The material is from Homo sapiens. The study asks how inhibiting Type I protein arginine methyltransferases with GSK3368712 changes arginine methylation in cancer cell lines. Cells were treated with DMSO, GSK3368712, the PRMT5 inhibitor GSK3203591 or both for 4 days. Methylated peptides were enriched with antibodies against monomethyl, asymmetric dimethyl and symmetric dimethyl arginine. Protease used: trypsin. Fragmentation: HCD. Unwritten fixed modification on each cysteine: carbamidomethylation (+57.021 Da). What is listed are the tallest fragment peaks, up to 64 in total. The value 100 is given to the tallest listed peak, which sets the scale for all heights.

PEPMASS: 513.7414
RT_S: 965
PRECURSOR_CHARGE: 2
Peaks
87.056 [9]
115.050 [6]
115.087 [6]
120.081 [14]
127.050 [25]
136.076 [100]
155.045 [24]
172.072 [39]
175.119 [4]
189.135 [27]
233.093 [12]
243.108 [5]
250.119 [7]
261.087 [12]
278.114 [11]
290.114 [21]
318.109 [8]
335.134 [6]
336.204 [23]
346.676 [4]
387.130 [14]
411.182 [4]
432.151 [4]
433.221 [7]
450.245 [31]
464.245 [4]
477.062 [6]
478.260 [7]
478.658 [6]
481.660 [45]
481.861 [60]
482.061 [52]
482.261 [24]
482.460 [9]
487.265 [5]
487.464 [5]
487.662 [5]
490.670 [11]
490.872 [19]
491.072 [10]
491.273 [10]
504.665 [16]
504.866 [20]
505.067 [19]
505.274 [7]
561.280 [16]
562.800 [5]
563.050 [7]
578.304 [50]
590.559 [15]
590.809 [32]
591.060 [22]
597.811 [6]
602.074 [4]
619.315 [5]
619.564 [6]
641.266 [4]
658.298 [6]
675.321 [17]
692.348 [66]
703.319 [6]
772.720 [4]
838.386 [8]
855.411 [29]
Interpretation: GNYNQNFR(me)
Reliability: 0.99
Could also be: none in contention
Molecular formula: C44H63N15O14
Precursor mass error: +0.3 ppm
Backbone bonds with an ion: 6 of 7
From protein: Heterogeneous nuclear ribonucleoprotein U (HNRNPU, Q00839)
Taxon: Homo sapiens
Measured neutral mass: 1025.468 Da
Residues the ladder does not order: G1-N2
What each peak is:
mz,ion
87.056,immonium N
120.081,immonium F
136.076,immonium Y
155.045,b2-NH3
172.072,b2
189.135,y1
243.108,NQ internal
250.119,NY-CO internal
278.114,NY internal
318.109,b3-NH3
335.134,b3
336.204,y2
346.676,y5^2+
432.151,b4-NH3
433.221,y3-NH3
450.245,y3
561.280,y4-NH3
578.304,y4
675.321,y5-NH3
692.348,y5
838.386,y6-NH3
855.411,y6